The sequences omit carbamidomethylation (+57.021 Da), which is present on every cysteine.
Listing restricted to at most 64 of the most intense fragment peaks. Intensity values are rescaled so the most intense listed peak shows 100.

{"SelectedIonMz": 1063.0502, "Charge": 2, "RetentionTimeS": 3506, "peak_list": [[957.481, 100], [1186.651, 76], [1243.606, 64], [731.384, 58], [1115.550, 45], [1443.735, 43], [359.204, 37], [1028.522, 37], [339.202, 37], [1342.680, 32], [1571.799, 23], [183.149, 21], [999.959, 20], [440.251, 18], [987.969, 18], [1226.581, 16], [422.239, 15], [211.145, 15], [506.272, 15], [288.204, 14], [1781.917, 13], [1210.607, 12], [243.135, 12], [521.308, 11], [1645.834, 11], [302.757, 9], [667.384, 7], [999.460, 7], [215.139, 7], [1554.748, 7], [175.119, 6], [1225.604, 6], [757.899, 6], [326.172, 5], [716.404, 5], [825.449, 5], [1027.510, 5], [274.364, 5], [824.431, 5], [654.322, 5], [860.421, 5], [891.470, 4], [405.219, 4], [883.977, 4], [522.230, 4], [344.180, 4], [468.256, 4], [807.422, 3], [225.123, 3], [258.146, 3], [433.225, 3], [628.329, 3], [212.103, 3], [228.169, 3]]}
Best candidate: ELTPIQTVQSAPEPQFPSR, firm, 99%
Molecular formula: C94H149N25O31 | Error: +0.3 ppm | Explained intensity: 70% | Cleavages seen: 14 of 18 | Measured neutral mass: 2124.086 Da
Peak identities: 957.481 y8, 1243.606 y11, 731.384 y6, 1115.550 y10, 1443.735 y13, 359.204 y3, 1028.522 y9, 339.202 int PIQ, 1342.680 y12, 1571.799 y14, 183.149 int PI-CO, 440.251 int TPIQ, 1226.581 y11-NH3, 211.145 int PI, 506.272 y4, 1781.917 y16, 243.135 b2, 215.139 a2, 1554.748 y14-NH3, 175.119 y1, 1225.604 y11-H2O, 326.172 b3-H2O, 860.421 y7, 891.470 y16++, 344.180 b3, 225.123 b2-H2O

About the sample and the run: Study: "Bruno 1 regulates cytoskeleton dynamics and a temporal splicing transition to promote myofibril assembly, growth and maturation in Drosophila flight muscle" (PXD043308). Source organism: Drosophila melanogaster. Digestion: trypsin. Fragmentation by HCD; spectra measured on Q Exactive HF.